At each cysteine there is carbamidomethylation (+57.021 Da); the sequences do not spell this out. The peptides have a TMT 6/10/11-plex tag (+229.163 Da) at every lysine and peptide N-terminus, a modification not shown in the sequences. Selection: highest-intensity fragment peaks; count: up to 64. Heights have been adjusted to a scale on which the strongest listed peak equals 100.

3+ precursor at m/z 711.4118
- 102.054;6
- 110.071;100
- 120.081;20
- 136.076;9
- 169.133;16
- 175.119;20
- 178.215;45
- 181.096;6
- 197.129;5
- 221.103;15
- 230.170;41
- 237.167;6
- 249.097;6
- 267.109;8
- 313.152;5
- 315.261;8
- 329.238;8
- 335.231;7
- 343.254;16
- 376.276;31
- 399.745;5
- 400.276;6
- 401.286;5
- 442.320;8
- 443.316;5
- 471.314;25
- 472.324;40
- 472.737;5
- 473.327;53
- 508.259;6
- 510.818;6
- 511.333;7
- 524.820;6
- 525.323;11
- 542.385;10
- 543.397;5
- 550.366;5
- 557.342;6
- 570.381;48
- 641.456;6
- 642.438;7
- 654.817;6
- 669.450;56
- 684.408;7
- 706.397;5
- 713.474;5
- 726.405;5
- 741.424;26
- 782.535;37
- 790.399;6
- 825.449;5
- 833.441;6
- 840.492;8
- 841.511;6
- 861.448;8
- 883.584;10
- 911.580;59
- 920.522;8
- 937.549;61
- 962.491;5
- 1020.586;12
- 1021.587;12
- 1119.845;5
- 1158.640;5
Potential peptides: {"LQVVLEHM[+15.9949]PVGPDAILR": "confident"}
Chemical formula: C93[13C]4H163N24[15N]O26S
Calculated monoisotopic mass: 2131.2026 Da
Cleavages seen: 14 of 16
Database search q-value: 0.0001
Protein match: Large proline-rich protein BAG6 (Bag6, Q9Z1R2)
Protein positions: 944-960
Order not fixed by the main ion series: P12-D13
Ions assigned: immonium E 102.054, immonium H 110.071, internal-PV-CO 169.133, y1 175.119, internal-PV 197.129, intact tag 230.170, internal-EH-H2O 249.097, internal-EH 267.109, a1 315.261, b1 343.254, y3 401.286, a2 443.316, b2 471.314, y4 472.324, b7^2 524.820, a3 542.385, b3 570.381, a4 641.456, b4 669.450, y6 684.408, y7 741.424, b5 782.535, y8 840.492, a6 883.584, b6 911.580, y9-NH3 920.522, y9 937.549, y10-CH4SO 1020.586, y10-CH4SO iso1 1021.587

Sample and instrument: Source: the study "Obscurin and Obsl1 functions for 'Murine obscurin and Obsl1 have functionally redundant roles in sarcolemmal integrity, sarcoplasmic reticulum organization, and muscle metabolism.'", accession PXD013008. Origin (species): Mus musculus. Sample details: run type: fraction series; material: tibialis anterior muscle. The enzyme used for digestion was trypsin. The fragmentation method was HCD, and the measurements were made on LTQ Orbitrap Elite.